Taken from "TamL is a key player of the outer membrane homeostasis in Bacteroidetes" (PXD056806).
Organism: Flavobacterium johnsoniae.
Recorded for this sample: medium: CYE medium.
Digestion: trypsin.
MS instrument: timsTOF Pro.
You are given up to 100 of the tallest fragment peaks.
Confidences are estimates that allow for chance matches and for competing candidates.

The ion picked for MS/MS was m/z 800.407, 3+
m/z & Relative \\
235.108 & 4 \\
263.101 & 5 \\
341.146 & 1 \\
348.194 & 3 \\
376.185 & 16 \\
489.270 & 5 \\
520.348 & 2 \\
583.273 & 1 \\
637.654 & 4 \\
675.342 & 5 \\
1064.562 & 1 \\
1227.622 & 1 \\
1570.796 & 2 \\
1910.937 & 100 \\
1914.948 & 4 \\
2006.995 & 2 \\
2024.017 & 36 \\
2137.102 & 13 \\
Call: DFILPNELETYDEKGDFLIK - high
Modifications: none | Molecular formula: C111H167N23O36 | Matched intensity: 96% | Protein match: Homogentisate 1,2-dioxygenase (SAMN05444388_10987, A0A1M5S2T9) | Taxon: Flavobacterium johnsoniae
Labelled peaks: {"235.108": "a2", "263.101": "b2", "341.146": "int. PNE", "348.194": "a3", "376.185": "b3", "489.270": "b4", "520.348": "y4", "583.273": "int. PNELE", "675.342": "y17^3", "1064.562": "y9", "1227.622": "y10", "1570.796": "y13", "1910.937": "y16", "2006.995": "y17-NH3", "2024.017": "y17", "2137.102": "y18"}